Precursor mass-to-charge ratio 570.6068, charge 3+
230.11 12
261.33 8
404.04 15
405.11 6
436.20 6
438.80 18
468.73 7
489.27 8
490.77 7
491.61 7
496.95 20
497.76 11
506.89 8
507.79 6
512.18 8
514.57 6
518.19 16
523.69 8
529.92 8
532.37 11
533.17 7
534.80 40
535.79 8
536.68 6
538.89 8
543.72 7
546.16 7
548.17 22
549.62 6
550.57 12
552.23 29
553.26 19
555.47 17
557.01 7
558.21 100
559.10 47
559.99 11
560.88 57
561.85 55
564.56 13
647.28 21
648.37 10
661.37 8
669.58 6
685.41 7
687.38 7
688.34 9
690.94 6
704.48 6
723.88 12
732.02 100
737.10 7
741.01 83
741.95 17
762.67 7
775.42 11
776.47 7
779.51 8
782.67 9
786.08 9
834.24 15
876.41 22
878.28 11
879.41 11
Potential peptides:
1) TKPAC(cam)EFTQEEIEK 0.99
Modified residues: carbamidomethylation on C5 | Calculated monoisotopic mass: 1708.7978 Da | Intensity explained: 46% | Bond coverage: 8 of 13 | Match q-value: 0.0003 | Source protein: malate dehydrogenase (KP509_28G059400, A0A8T2REE3) | Taxon: Ceratopteris richardii
Labelled peaks: b2 (230.11), y7²⁺ (438.80), y8²⁺ (512.18), y4 (518.19), b9²⁺ (532.37), b5 (558.21), b5+i (559.10), parent-H2O³⁺ (564.56), y5 (647.28), y5+i (648.37), b11²⁺ (661.37), b6 (687.38), y12-H2O²⁺ (732.02), y12²⁺ (741.01), y6 (775.42), y6+i (776.47), y7 (876.41)

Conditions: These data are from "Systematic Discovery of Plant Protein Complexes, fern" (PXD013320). Sample origin: Ceratopteris richardii. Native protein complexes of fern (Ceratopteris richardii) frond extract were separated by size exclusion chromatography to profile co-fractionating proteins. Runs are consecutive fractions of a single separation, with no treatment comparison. Sample conditions: run type: fraction series; material: frond extract; extract: native extract, size exclusion chromatography. Enzyme: trypsin. Spectra from Orbitrap Fusion. Fragment m/z values are accurate only to about 0.5.